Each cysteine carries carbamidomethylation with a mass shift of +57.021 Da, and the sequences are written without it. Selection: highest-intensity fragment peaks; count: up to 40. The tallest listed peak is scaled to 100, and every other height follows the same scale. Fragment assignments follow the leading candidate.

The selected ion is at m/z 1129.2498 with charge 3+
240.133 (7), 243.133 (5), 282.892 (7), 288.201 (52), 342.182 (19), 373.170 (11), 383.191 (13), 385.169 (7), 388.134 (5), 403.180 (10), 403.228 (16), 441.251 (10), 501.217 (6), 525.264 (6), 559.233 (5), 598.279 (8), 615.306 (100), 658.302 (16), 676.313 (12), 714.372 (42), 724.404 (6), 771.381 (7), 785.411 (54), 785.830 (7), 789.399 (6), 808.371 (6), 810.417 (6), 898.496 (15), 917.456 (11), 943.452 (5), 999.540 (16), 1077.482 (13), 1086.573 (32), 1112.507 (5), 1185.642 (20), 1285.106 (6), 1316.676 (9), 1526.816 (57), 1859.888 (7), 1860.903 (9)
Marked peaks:
288.201 → y2 +LR
403.228 → y3 +D
615.306 → y5 +PD
714.372 → y6 +V
785.411 → y7 +A
898.496 → y8 +L
999.540 → y9 +T
1086.573 → y10 +S
1185.642 → y11 +V
1316.676 → y12 +M
1526.816 → y14 +PL
403.180 → b4
676.313 → b7 +SSV
789.399 → b8 +L
917.456 → b9 +Q
1077.482 → b10 +C
1859.888 → b18
598.279 → y5-NH3
385.169 → b4-H2O
559.233 → b6-H2O
658.302 → b7-H2O
771.381 → b8-H2O
342.182 → PLM internal
373.170 → AVDS internal
383.191 → PAVD internal
441.251 → PLMV internal
1860.903 → b18 13C
Putative peptide: SSEVSSVLQCPAVDSSLLPLMVSTLAVPDDLR
Reliability: 0.99
Chemical formula: C145H245N37O51S2
Theoretical neutral mass: 3384.7157 Da
Mass error: +3.5 ppm
Share of listed intensity explained: 88%
Backbone bonds with an ion: 16 of 31
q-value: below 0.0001

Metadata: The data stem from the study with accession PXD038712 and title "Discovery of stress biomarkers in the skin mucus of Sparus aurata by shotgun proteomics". Sample origin: Sparus aurata. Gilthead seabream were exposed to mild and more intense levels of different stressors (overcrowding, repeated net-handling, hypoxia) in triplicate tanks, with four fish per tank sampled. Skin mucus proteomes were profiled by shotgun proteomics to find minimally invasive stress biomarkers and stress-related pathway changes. Digestion protease: trypsin. The spectra were recorded on Q Exactive.